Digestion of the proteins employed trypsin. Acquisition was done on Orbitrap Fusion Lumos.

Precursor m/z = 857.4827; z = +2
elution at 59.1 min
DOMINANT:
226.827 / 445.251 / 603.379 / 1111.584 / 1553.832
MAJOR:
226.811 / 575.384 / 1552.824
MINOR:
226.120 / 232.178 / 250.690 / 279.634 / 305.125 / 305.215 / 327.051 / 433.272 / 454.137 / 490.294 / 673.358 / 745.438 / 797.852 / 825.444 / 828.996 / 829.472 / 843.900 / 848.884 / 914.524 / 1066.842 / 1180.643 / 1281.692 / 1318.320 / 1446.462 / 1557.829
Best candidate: (tmtpro)-QGIPQNVIDAAQR
Match confidence: fairly high
Formula: C67[13C]7H125N21[15N]2O23; Error: +0.8 ppm; Intensity explained: 45%; Cleavages seen: 5 of 12; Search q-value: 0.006; Measured neutral mass: 1712.951 Da; Order taken from the database: P4-V7, I8-D9, A10-R13
Marked peaks: 445.251 y(4); 673.358 y(6); 1111.584 y(10); 1281.692 y(12); 433.272 b(1); 490.294 b(2); 603.379 b(3); 575.384 a(3); 226.120 PQ internal; 305.215 intact tag